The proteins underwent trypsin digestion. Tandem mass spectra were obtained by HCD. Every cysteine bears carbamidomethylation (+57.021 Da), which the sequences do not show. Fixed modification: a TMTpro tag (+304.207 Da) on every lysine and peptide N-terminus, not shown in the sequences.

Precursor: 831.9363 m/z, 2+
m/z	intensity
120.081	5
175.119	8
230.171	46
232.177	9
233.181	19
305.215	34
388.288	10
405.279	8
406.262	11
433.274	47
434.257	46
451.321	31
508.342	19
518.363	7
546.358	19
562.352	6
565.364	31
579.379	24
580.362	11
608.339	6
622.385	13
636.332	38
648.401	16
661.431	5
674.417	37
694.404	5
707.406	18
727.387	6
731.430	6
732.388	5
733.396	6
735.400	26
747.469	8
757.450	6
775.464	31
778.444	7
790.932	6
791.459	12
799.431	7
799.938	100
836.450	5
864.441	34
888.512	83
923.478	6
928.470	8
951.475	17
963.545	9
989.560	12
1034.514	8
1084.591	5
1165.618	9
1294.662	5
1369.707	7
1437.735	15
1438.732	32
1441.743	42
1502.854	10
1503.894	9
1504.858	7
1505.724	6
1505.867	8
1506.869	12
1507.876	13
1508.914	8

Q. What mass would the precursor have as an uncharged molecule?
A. In daltons, 1661.858, from (m/z − 1.00728) × 2.

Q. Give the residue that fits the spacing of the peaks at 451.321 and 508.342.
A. The gap equals 57.021 and corresponds to glycine (G), which has a residue mass of 57.021.

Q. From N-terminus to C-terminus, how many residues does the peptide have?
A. Length: 9 residues.

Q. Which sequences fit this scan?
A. EW(ox)VESM(ox)GGK
Probability correct: 0.90

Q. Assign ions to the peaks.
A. 451.32 [y1] | 508.34 [y2] | 565.36 [y3] | 799.43 [y5] | 928.47 [y6] | 434.26 [b1] | 636.33 [b2] | 735.40 [b3] | 864.44 [b4] | 951.48 [b5] | 648.40 [y4-CH4SO] | 963.55 [y7-CH4SO] | 1165.62 [y8-CH4SO] | 1034.51 [b6-CH4SO] | 406.26 [a1] | 608.34 [a2] | 707.41 [a3] | 836.45 [a4] | 923.48 [a5] | 799.94 [precursor-CH4SO^2] | 305.22 [cleaved tag]

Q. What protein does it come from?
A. Putative protein FAM10A5 (ST13P5, Q8NFI4, Homo sapiens), residues 33 to 41; it is shared, with other genes numbering 1.

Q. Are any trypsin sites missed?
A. Zero missed sites.